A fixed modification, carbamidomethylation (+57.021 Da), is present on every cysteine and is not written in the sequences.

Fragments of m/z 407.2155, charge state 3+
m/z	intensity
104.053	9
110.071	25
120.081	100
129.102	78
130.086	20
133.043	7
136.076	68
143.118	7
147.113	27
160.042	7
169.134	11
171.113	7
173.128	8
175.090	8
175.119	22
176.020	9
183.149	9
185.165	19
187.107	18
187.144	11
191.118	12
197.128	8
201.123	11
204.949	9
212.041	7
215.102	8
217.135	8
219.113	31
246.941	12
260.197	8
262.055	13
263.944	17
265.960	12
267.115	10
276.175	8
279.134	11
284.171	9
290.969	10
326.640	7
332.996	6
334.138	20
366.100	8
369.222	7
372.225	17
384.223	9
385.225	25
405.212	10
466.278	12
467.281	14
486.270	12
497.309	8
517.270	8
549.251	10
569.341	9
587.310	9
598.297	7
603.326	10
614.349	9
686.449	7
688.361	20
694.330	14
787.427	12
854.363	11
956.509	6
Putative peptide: FADVVTTTTHK
Probability correct: 99%
Lower-ranked matches: none close
Mods: none | Chemical formula: C54H86N14O18 | Monoisotopic mass: 1218.6245 Da | Precursor error: +0.2 ppm | Cleavages seen: 9 of 10 | Observed mass: 1218.625 Da | Specificity: one end was not made by the enzyme
What each peak is: 120.081 (Imm-F), 129.102 (y1-H2O), 219.113 (b2), 147.113 (y1), 385.225 (y3), 110.071 (Imm-H), 130.086 (y1-NH3), 688.361 (y6), 334.138 (b3), 486.270 (y4), 191.118 (a2), 787.427 (y7), 284.171 (y2), 587.310 (y5)

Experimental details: Enzyme used for proteolysis: trypsin. The peak lists were processed by MaxQuant, which moves fragments of known charge to their 1+ m/z.